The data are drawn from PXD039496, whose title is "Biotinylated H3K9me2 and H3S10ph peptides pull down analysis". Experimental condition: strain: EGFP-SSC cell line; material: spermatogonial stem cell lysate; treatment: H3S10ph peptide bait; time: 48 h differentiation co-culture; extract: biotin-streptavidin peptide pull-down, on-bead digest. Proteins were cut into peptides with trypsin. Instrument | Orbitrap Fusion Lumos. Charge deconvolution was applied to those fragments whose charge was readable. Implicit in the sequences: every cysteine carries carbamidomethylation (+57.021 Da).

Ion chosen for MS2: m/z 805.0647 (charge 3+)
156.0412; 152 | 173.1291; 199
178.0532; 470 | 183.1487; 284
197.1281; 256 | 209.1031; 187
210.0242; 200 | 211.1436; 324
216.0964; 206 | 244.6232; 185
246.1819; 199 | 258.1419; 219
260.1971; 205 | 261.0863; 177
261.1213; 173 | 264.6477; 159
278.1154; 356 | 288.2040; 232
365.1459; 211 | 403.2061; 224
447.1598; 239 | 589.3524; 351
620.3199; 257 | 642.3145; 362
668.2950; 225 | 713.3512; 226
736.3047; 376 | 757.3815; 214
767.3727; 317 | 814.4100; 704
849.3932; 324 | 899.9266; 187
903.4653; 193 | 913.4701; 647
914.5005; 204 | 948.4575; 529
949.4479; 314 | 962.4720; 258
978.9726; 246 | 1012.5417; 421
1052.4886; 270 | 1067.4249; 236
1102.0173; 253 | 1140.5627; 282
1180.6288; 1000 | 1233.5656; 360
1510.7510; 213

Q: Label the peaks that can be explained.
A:
a2 183.15
int PV 197.13
b2 211.14
y2 246.18
y5-H2O(2+) 258.14
y6 620.32
y7 757.38
y23(3+) 767.37
y8 814.41
y18(2+) 899.93
y9 913.47
y20(2+) 978.97
y10 1012.54
y21(2+) 1052.49
y22(2+) 1102.02
y12 1180.63
b12 1233.57
y15 1510.75

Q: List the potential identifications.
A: LPVFGTAGCSENPAVVGHSGTEVK - confident, 99%